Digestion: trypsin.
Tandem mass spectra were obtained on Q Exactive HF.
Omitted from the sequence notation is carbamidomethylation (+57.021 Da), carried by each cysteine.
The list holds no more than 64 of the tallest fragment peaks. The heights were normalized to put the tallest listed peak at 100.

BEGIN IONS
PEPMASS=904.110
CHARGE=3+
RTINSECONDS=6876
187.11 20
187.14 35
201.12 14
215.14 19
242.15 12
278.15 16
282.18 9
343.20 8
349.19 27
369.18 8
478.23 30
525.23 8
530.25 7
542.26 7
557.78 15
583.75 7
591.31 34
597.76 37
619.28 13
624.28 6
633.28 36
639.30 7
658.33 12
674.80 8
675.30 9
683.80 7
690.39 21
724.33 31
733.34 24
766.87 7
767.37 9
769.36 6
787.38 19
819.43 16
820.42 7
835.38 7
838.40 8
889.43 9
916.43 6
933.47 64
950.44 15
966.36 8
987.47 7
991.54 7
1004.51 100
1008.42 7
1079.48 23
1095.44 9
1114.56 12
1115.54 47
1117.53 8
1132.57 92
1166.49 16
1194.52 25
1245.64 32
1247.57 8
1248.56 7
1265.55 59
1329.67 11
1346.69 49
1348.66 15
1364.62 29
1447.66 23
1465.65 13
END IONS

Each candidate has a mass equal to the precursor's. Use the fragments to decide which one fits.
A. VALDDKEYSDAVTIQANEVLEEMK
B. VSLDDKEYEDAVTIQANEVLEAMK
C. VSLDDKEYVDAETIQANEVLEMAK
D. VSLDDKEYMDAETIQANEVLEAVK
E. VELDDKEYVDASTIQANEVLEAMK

B.

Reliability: 99%
Explained peaks: b2 187.11; int. TI-CO 187.14; int. SL 201.12; int. TI 215.14; int. IQ 242.15; y2 278.15; b3-H2O 282.18; int. TIQ 343.20; y3 349.19; y4 478.23; b5 530.25; y10-H2O++ 557.78; y5 591.31; b10++ 597.76; b11-H2O++ 624.28; b11++ 633.28; b6 658.33; y6 690.39; b13-H2O++ 724.33; b13++ 733.34; b7 787.38; y7 819.43; b16++ 889.43; y8 933.47; b8 950.44; y9-NH3 987.47; y9 1004.51; b9 1079.48; y10-H2O 1114.56; y10-NH3 1115.54; y10 1132.57; b10 1194.52; y11 1245.64; b11 1265.55; y12-NH3 1329.67; y12 1346.69; b12 1364.62; b13-H2O 1447.66